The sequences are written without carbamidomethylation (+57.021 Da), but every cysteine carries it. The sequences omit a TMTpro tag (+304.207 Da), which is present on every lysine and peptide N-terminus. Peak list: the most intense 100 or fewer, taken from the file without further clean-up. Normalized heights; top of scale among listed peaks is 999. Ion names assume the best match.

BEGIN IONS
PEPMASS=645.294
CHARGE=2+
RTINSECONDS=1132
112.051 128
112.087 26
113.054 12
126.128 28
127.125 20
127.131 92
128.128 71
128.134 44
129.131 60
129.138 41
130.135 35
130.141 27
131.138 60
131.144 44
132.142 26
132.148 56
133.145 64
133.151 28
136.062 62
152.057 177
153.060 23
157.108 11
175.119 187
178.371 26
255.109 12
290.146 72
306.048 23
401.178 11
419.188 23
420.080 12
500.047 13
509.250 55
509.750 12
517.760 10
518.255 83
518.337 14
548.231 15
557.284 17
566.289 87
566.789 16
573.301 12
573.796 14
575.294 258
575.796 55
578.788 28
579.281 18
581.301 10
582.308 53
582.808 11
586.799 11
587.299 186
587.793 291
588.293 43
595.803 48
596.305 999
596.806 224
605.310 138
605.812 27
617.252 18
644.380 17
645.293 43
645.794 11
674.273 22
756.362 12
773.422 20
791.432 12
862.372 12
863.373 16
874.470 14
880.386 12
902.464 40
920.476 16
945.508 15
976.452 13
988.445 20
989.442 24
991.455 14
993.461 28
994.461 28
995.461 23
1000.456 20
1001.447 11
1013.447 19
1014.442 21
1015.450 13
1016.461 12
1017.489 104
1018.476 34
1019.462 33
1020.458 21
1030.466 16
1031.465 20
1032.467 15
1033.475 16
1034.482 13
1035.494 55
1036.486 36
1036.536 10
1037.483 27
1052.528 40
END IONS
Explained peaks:
175.119	y1
290.146	y2
419.188	y3
548.231	y4
518.337	b2
157.108	y1-H2O
401.178	y3-H2O
617.252	y5-H3PO4
674.273	y6-H3PO4
773.422	b5-H3PO4
902.464	b6-H3PO4
1017.489	b7-H3PO4
509.250	b7-H3PO4^2
596.305	precursor-H3PO4^2
645.293	precursor^2
112.087	imm(R-NH3)
126.128	reporter
127.125	reporter
127.131	reporter
128.128	reporter
128.134	reporter
129.131	reporter
129.138	reporter
130.135	reporter
130.141	reporter
131.138	reporter
131.144	reporter
132.142	reporter
132.148	reporter
133.145	reporter
133.151	reporter
509.750	b7-H3PO4^2 M+1
596.806	precursor-H3PO4^2 M+1
645.794	precursor^2 M+1
Peptide matches:
1) GRGS(ph)EEDR | 0.99
Chemical formula: C41[13C]7H82N15[15N]2O22P | Calculated mass: 1288.5733 Da | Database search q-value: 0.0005 | Neutral mass: 1288.573 Da

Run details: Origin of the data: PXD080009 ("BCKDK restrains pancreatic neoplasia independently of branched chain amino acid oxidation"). This sample is of Mus musculus origin. Experimental condition: material: pancreas tissue; extract: phosphopeptide enrichment (Fe-NTA). The digesting enzyme was trypsin. Spectra from Orbitrap Fusion Lumos, fragmentation method HCD.